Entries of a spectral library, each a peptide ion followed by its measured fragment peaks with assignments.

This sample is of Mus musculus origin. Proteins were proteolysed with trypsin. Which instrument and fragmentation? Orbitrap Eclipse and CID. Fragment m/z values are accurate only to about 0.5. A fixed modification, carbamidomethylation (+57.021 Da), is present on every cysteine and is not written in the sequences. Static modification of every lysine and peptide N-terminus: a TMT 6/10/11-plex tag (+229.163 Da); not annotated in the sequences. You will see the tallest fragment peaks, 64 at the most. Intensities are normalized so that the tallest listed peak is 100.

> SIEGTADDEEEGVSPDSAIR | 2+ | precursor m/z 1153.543
446.31 67 y4+
552.43 14
559.40 27 b3+
739.50 18
745.38 28 y7+
770.19 20
788.36 19 b6+
826.50 14 y8-H2O+
876.08 18
885.31 18
901.67 77 y9+
903.45 90 b7+
995.24 12
1000.54 20 b8-H2O+
1006.29 14
1012.96 12
1018.41 76 b8+
1019.09 18
1019.69 19
1030.68 32 y10+
1044.67 11
1060.72 12
1066.51 12
1067.53 13
1068.56 16
1075.98 12
1079.30 28
1088.13 88
1089.07 17
1093.84 24
1100.68 17
1105.80 20
1107.22 14
1109.56 12
1121.20 20
1126.39 11
1129.29 12
1131.37 12
1135.76 46
1136.79 30
1171.13 20
1171.72 21
1209.09 14
1259.77 26
1270.53 16
1276.58 33 b10+
1283.56 15
1288.62 98 y12+
1326.30 18
1387.44 17
1403.61 70 y13+
1404.20 12
1405.64 33 b11+
1444.53 13
1518.70 35 y14+
1561.75 86 b13+
1589.73 19 y15+
1616.39 11
1630.66 18
1648.76 26 b14+
1649.66 18 b14+ M+1
1690.78 20 y16+
1747.84 100 y17+
1860.95 80 b16+
Probability correct: 99%

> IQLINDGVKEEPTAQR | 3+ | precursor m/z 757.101
230.22 3
343.21 3 b1+
376.30 2
570.16 3
572.47 10 y5+
584.51 5 b3+
594.26 4
601.71 4
659.01 4
659.60 3
663.44 5
669.66 2
670.35 4
671.75 5
672.53 100 y10++
697.47 3 b4+
698.42 3
699.35 5
701.15 5
707.18 4
708.56 3
713.24 2
714.30 4
716.47 9
720.66 4 b9++
725.30 18
729.63 5
730.35 4
732.86 3
733.97 4
734.71 3
735.47 4
736.29 6
737.08 5
738.99 20
739.90 3
740.92 4
742.34 5
745.14 4
748.10 10
774.89 6
784.89 3
811.42 2 b5+
843.59 2 y13++
844.44 2
849.43 9 b11++
850.03 5
909.49 3
920.11 3
926.56 37 b6+
927.58 10 b6+ M+1
948.62 3 b13++
955.84 4
957.27 3
964.52 2
984.14 3 b14++
1020.80 5
1048.07 6
1048.96 10
1056.65 20
1057.95 15
1355.77 3
1356.83 3
1357.90 3
Probability correct: 99%

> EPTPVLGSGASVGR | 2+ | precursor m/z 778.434
230.22 5
331.28 15 y3+ or a1+
359.25 32 b1+
500.11 4
557.21 10 b3+
572.00 4
622.16 4
676.20 4
690.13 6
690.91 7
698.50 5
703.15 6
720.61 10
725.30 9 a5+
726.83 4
728.19 4
728.69 4
729.80 5
733.37 6
738.54 4
739.77 13
743.28 5
745.64 21
747.40 11
748.85 12
750.14 8
752.01 5
753.48 12 b5+
754.29 7 b5+ M+1
755.30 7
756.32 17
756.89 8
757.37 5
757.77 5
758.88 13
760.25 21
761.20 5
762.79 14
763.82 9
766.51 12
769.35 26 precursor-H2O++
770.01 5
787.11 4
796.43 7
803.22 5
866.34 8
920.47 7
923.45 4 b7+
970.41 4
999.57 19 y11+
1088.93 6
1089.82 5
1153.51 4
1197.23 5
1197.64 100 y13+
1198.22 7
1198.80 10
1225.64 4 b11+
1326.77 5
1381.71 5 b13+
1398.68 7
1399.76 11
1400.84 9
1401.81 7
Probability correct: 99%

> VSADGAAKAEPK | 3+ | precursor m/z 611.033
230.20 12
329.27 5 b1+
355.14 10
356.11 15
376.29 6 y1+
416.31 4 b2+
473.36 37 y2+
474.33 7 y2+ M+1
496.77 5
503.42 4
504.35 4
516.01 6
522.24 4
538.84 4
539.90 14
551.52 13 y6++
559.01 5
560.28 12
561.32 10
565.77 3
570.64 4
578.61 12
579.98 25 b8++
584.70 13
586.62 4
587.94 11
588.90 6
589.68 10
593.21 4
594.45 25
596.65 14
598.93 5
602.05 65 y3+ or b4+
602.99 4
603.49 5
605.09 9 precursor-H2O+++
615.56 5
628.16 4
659.37 4 b5+
665.87 5
672.82 4
673.49 10 y4+
680.05 45 b10++
708.51 4 y10++
717.33 4
726.46 4
732.28 4
751.75 15 y11++
752.55 14
757.41 6
801.50 20 b7+
808.86 3
809.95 4
828.93 13
837.72 100
839.04 33
890.64 6
944.68 5
1063.61 3
1064.54 5
1065.60 6
1066.57 4
1072.66 4
1073.62 4
Probability correct: 99%